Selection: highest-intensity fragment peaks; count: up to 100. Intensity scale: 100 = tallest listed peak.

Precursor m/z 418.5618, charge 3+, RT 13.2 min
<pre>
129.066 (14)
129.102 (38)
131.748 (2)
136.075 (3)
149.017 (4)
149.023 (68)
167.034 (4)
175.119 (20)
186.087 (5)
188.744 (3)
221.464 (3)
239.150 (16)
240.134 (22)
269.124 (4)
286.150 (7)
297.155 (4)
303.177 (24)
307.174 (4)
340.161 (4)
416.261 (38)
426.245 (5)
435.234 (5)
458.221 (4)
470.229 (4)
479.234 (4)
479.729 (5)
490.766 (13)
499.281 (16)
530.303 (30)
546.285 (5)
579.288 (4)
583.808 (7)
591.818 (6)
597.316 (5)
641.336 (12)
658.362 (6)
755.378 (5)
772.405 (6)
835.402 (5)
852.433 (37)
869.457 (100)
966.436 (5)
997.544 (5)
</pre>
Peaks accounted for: 175.119 is y(1) +R, 303.177 is y(2) +Q, 416.261 is y(3) +L, 530.303 is y(4) +N, 658.362 is y(5) +Q, 772.405 is y(6) +N, 869.457 is y(7) +P, 435.234 is y(7)(2+), 997.544 is y(8) +K, 499.281 is y(8)(2+), 591.818 is y(10)(2+) +GQ, 129.066 is b(2) +AG, 286.150 is y(2)-NH3, 641.336 is y(5)-NH3, 755.378 is y(6)-NH3, 852.433 is y(7)-NH3, 490.766 is y(8)-NH3(2+), 579.288 is b(6)-NH3, 186.087 is int. GQ, 340.161 is int. PNQ
Matches:
  AGQKPNQNLQR	99%
PTMs: none; Molecular formula: C51H88N20O17; Theoretical neutral mass: 1252.6636 Da; Explained intensity: 62%; Bond coverage: 10 of 10; Protein match: RNA recognition motif-containing protein (SS50377_17949, V6LDP0); Position in protein: 301-311

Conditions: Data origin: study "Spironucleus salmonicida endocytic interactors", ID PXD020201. Species sampled: Spironucleus salmonicida. Experimental condition: extract: native anti-HA co-immunoprecipitation eluate. The protease here was trypsin. The mass spectrometer was Orbitrap Fusion Lumos.